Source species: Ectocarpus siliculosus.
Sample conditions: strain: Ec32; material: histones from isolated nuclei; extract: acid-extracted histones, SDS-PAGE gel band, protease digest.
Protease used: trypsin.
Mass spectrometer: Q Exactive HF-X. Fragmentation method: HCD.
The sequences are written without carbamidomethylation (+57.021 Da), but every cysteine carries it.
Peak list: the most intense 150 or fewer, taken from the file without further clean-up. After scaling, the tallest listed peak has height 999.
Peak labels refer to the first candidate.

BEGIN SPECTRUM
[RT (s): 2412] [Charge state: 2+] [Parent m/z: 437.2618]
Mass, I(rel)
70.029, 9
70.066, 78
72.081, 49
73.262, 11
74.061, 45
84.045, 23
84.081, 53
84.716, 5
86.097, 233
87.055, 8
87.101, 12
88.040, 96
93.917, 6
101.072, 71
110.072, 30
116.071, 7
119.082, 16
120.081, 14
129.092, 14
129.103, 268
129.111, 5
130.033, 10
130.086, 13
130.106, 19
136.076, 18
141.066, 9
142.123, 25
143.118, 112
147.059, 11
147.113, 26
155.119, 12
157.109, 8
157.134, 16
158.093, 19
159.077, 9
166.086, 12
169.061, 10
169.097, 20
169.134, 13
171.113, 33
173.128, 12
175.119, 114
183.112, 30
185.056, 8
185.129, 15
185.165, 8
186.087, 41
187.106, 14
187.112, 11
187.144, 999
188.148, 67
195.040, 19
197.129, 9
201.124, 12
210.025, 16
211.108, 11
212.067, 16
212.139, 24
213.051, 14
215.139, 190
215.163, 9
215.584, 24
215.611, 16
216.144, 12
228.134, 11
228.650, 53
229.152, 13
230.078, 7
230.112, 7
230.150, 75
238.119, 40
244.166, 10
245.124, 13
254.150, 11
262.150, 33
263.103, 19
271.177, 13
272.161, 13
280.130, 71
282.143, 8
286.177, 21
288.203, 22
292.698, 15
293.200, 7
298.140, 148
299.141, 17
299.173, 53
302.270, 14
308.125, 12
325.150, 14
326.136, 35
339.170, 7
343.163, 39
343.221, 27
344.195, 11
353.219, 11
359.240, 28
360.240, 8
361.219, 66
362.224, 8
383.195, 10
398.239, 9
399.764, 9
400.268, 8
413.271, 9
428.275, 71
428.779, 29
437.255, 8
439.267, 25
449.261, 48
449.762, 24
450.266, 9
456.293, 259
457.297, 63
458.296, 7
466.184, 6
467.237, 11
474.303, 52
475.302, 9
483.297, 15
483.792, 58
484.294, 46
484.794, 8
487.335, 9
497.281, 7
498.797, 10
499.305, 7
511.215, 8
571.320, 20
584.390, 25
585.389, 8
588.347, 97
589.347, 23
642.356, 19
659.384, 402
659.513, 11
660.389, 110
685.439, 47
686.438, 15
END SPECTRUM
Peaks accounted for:
  72.08 imm. V
  74.06 a1
  86.10 imm. L/I
  87.06 imm. N
  87.10 imm. L/I iso1
  157.11 y1-H2O
  157.13 IA-CO internal
  158.09 y1-NH3
  175.12 y1
  185.13 IA internal
  186.09 AN internal
  187.14 a2
  188.15 a2 iso1
  197.13 b2-H2O
  215.14 b2
  228.13 NL internal
  228.65 y4-H2O++
  229.15 y4-H2O++ iso1
  245.12 y2-NH3
  262.15 y2
  286.18 b3
  299.17 IAN internal
  344.20 y3-NH3
  361.22 y3
  362.22 y3 iso1
  383.20 b4-NH3
  398.24 ANLV internal
  456.29 y4-H2O
  457.30 y4-H2O iso1
  458.30 y4-H2O iso2
  474.30 y4
  475.30 y4 iso1
  571.32 y5-NH3
  588.35 y5
  589.35 y5 iso1
  642.36 y6-NH3
  659.38 y6
  660.39 y6 iso1
Candidate sequences:
  TIANLVSR [0.99]
Mods: none; Elemental formula: C37H68N12O12; Intensity explained: 56%; Bonds covered: 6 of 7; Source protein: fructose-bisphosphatase (FBP, D8LLS2); Protein positions: 96-103; Species: Ectocarpus siliculosus; Measured neutral mass: 872.509 Da